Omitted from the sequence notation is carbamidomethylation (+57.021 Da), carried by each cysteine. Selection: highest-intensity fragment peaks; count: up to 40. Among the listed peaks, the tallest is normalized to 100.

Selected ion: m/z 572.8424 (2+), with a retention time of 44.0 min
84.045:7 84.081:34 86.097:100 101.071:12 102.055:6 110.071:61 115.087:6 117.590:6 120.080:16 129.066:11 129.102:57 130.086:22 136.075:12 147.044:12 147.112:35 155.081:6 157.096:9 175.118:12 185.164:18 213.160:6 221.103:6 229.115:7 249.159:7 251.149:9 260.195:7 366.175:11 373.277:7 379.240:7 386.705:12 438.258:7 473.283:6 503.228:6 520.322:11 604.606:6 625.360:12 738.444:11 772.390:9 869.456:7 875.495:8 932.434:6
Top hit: GVIHLHDLLK
Confidence: confident
Next best: -
Molecular formula: C53H89N15O13; Calculated mass: 1143.6764 Da; Precursor error: -5.4 ppm; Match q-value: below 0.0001; From protein: D-arabinose 5-phosphate isomerase (kdsD, A0A0K2GFH1); Location: 329-338; Residues the ladder does not order: G1-V2, H6-D7
What each peak is:
86.097 imm L/I
110.071 imm H
129.102 a2
147.112 y1
84.081 imm K-NH3
130.086 y1-NH3
185.164 internal-VI-CO
625.360 y5
386.705 b7++
520.322 b5
738.444 y6
366.175 internal-LHD
251.149 internal-IH
157.096 b2
875.495 y7
260.195 y2
373.277 y3
438.258 y7++
229.115 internal-DL
213.160 internal-VI

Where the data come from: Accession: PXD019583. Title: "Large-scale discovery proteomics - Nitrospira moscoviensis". The sample under study is from Nitrospira moscoviensis. Conditions of this sample: run type: fraction series; strain: M-1; genome: NZ_CP011801.1; material: cells; medium: NOB mineral salts medium with nitrite; setting: membrane bioreactor, steady state; extract: soluble protein fraction, high pH reversed-phase fractionated; fraction: high pH fraction 6. Proteins were subjected to digestion with trypsin. Instrument of acquisition: Q Exactive.